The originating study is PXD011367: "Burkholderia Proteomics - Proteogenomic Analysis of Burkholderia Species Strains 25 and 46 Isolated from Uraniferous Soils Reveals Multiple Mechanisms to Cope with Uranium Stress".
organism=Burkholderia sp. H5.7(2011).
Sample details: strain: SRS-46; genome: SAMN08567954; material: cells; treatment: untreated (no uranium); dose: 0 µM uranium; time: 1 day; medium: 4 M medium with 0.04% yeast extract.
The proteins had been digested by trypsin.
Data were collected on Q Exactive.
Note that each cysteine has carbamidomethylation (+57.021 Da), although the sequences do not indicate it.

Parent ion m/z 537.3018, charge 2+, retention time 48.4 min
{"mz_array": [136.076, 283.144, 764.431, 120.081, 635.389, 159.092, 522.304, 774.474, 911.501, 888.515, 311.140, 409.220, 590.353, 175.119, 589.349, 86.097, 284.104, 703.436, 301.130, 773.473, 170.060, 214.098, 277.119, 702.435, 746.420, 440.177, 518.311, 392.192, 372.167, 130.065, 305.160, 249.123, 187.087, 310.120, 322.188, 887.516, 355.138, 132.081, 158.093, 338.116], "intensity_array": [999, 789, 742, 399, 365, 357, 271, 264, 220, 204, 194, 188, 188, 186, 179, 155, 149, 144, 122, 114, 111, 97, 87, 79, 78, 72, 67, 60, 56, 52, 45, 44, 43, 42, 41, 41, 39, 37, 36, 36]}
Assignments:
y1: 175.119
y4: 518.311
y5: 589.349
y6: 702.435
y7: 773.473
y8: 887.516
b2: 301.130
b3: 372.167
y1-NH3: 158.093
b2-NH3: 284.104
b3-NH3: 355.138
immonium L/I: 86.097
immonium W: 159.092
First choice: WNALAMVLR (99%)
Modified residues: none
Calculated monoisotopic mass: 1072.5852 Da
Precursor error: +3.6 ppm
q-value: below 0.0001
Residues whose order the peaks leave open: M6-L8
Probably co-isolated: YFELLSFR [z=2] - b2 311.140, y2 322.188, y3 409.220, y4 522.304, y5 635.389, y6 764.431, y7 911.501